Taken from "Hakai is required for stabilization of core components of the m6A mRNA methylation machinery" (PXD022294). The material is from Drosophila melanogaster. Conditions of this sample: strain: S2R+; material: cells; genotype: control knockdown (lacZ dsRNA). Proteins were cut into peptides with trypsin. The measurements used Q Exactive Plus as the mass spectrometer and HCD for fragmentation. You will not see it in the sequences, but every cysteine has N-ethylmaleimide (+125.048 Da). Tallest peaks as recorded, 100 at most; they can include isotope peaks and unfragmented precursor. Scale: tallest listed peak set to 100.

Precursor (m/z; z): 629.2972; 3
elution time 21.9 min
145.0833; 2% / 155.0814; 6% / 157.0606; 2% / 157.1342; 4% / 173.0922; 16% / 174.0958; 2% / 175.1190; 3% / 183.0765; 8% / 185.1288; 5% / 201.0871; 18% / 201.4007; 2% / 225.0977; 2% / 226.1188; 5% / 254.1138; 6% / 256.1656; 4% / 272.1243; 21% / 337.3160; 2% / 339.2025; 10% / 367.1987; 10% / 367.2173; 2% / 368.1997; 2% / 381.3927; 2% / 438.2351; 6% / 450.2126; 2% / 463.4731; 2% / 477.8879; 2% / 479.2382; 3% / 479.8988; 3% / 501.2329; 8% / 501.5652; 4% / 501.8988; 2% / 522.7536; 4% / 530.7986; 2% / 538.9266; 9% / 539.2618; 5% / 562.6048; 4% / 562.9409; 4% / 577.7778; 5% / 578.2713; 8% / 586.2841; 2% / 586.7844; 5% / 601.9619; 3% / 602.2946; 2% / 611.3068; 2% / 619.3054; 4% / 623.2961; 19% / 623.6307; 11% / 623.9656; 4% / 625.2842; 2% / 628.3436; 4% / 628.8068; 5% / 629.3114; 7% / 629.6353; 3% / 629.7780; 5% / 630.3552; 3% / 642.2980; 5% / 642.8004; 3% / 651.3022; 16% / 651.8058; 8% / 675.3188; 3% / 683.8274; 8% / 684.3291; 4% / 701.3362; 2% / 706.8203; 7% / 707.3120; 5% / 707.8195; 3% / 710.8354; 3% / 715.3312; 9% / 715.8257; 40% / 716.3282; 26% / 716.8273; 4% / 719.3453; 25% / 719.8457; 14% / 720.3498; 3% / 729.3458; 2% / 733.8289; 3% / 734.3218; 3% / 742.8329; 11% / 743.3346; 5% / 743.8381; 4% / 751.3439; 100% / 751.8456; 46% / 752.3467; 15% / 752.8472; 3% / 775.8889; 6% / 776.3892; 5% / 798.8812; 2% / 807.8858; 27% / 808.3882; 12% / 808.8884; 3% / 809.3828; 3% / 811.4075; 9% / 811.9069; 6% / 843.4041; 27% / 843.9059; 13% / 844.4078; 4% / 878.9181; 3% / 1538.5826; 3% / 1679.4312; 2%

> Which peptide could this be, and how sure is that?
#1 EAALAEEQSNKHQM(ox)QR (99%)

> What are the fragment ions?
175.12 -> y1, 450.21 -> y3, 578.27 -> y4, 715.33 -> y5, 479.24 -> y7++, 522.75 -> y8++, 586.78 -> y9++, 651.30 -> y10++, 715.83 -> y11++, 751.34 -> y12++, 807.89 -> y13++, 538.93 -> y13+++, 843.40 -> y14++, 562.60 -> y14+++, 878.92 -> y15++, 201.09 -> b2, 272.12 -> b3, 586.28 -> b11++, 619.31 -> y10-CH4SO++, 642.30 -> y10-H2O++, 683.83 -> y11-CH4SO++, 706.82 -> y11-H2O++, 707.31 -> y11-NH3++, 719.35 -> y12-CH4SO++, 742.83 -> y12-NH3++, 775.89 -> y13-CH4SO++, 798.88 -> y13-H2O++, 811.41 -> y14-CH4SO++, 183.08 -> b2-H2O, 254.11 -> b3-H2O, 367.20 -> b4-H2O, 438.24 -> b5-H2O, 173.09 -> a2, 623.30 -> precursor-H2O+++, 157.13 -> int. AL-CO, 185.13 -> int. AL, 256.17 -> int. AAL, 174.10 -> a2 isotope, 368.20 -> b4-H2O isotope, 539.26 -> y13+++ isotope, 562.94 -> y14+++ isotope, 623.63 -> precursor-H2O+++ isotope, 623.97 -> precursor-H2O+++ 2nd isotope, 642.80 -> y10-H2O++ isotope, 651.81 -> y10++ isotope, 684.33 -> y11-CH4SO++ isotope, 707.82 -> y11-NH3++ isotope, 716.33 -> y11++ isotope, 716.83 -> y11++ 2nd isotope, 719.85 -> y12-CH4SO++ isotope, 720.35 -> y12-CH4SO++ 2nd isotope, 743.33 -> y12-NH3++ isotope, 743.84 -> y12-NH3++ 2nd isotope, 751.85 -> y12++ isotope, 752.35 -> y12++ 2nd isotope, 752.85 -> y12++ 3rd isotope, 776.39 -> y13-CH4SO++ isotope, 808.39 -> y13++ isotope, 808.89 -> y13++ 2nd isotope, 809.38 -> y13++ 3rd isotope, 811.91 -> y14-CH4SO++ isotope, 843.91 -> y14++ isotope, 844.41 -> y14++ 2nd isotope